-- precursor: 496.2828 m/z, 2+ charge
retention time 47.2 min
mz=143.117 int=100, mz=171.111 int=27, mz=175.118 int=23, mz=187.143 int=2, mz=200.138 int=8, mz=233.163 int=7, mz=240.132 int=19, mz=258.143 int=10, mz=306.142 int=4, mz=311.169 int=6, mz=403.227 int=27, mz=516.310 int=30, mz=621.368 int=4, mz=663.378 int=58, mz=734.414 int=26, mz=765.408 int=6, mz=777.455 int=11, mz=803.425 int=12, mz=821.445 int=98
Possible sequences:
* GLSAFLVER (prob. 0.50)
* GISAFIVER (prob. 0.50)
I/L variants: identical fragment masses.
Fragment annotation for the first candidate: 143.117 a2 | 171.111 b2 | 175.118 y1 | 240.132 b3-H2O | 258.143 b3 | 306.142 int(SAF) | 311.169 b4-H2O | 403.227 y3 | 516.310 y4 | 663.378 y5 | 734.414 y6 | 821.445 y7

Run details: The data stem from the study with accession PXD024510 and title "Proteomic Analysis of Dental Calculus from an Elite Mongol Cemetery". The sample: organism: Homo sapiens; material: dental calculus (archaeological); extract: SP3 protein extraction, trypsin digest. Proteolysis was carried out with trypsin. Data acquired on Q Exactive.